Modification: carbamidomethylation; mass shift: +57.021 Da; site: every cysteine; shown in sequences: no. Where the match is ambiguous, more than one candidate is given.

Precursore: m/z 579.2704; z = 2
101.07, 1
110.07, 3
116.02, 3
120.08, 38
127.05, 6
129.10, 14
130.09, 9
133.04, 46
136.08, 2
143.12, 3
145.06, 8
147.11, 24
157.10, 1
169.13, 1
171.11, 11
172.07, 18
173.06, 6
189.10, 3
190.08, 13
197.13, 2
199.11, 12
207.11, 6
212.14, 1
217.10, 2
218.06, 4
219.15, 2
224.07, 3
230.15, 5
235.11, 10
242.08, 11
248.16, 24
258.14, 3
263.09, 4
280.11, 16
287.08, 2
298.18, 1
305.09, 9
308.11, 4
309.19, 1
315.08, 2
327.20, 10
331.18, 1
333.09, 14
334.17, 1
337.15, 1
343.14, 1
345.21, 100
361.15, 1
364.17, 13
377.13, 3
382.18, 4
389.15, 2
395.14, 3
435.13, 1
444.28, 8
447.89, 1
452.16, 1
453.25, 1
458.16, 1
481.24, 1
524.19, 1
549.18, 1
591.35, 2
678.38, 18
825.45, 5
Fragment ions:
| m/z | ion |
|---|---|
| 147.11 | y1 |
| 248.16 | y2 |
| 345.21 | y3 |
| 444.28 | y4 |
| 591.35 | y5 |
| 678.38 | y6 |
| 825.45 | y7 |
| 173.06 | b2 |
| 333.09 | b3 |
| 129.10 | y1-H2O |
| 130.09 | y1-NH3 |
| 230.15 | y2-H2O |
| 327.20 | y3-H2O |
| 315.08 | b3-H2O |
| 549.18 | b5-H2O |
| 145.06 | a2 |
| 305.09 | a3 |
| 169.13 | int(VP-CO) |
| 171.11 | int(PT-CO) |
| 197.13 | int(VP) |
| 199.11 | int(PT) |
| 207.11 | int(FS-CO) |
| 217.10 | int(FS-H2O) |
| 218.06 | int(GC) |
| 235.11 | int(FS) |
| 280.11 | int(CF-CO) |
| 298.18 | int(VPT) |
| 308.11 | int(CF) |
| 334.17 | int(SFV) |
| 364.17 | int(FSF-H2O) |
| 377.13 | int(CFS-H2O) |
| 382.18 | int(FSF) |
| 395.14 | int(CFS) |
| 452.16 | int(GCFS) |
| 481.24 | int(FSFV) |
| 120.08 | immonium F |
| 133.04 | immonium C(cam) |
Ranked matches:
* N(deam)GCFSFVPTK: very high
Modifications: deamidation on N1
Precursor error: +3.4 ppm
Matched intensity: 83%
Bond coverage: 8 of 9
Protein: DUF4198 domain-containing protein (TPE_0382, S5ZY15)
Protein positions: 228-237
Residues whose order the peaks leave open: N1-G2

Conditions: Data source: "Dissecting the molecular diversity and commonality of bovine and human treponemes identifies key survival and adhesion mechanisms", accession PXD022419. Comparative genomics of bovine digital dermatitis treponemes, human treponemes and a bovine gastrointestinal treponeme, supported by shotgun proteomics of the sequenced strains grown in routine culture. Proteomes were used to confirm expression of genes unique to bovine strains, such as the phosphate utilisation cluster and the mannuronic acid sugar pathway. Sample conditions: organism: Treponema pedis; material: cell pellet. Digested with trypsin. MS instrument: Q Exactive.